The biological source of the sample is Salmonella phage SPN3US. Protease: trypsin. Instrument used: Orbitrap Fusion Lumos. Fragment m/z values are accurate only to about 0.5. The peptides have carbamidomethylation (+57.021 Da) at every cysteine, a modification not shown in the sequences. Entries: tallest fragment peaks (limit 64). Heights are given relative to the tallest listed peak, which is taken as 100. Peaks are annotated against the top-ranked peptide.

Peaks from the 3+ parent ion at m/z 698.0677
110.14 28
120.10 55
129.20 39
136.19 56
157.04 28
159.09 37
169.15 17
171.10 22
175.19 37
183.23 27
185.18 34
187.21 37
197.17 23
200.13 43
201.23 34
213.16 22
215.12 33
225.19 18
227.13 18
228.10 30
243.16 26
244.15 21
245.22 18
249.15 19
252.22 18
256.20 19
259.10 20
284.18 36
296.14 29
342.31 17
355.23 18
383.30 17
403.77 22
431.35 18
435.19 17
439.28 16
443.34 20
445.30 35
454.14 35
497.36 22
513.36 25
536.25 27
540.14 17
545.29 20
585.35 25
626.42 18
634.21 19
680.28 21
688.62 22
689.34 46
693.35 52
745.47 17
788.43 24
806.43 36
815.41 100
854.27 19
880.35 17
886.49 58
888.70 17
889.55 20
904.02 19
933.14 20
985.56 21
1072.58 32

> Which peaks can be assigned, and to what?
175.19 is y1+, 815.41 is y7+, 886.49 is y8+, 985.56 is y9+, 1072.58 is y10+, 497.36 is b4+, 249.15 is b4++, 693.35 is b6+, 806.43 is b7+, 403.77 is b7++, 454.14 is b8++, 157.04 is y1-H2O+, 788.43 is b7-H2O+, 889.55 is b8-H2O+, 545.29 is b10-H2O++, 110.14 is imm H

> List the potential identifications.
HM[Oxidation]VLPVLTLSVAPTTEVIR
Match probability: 99%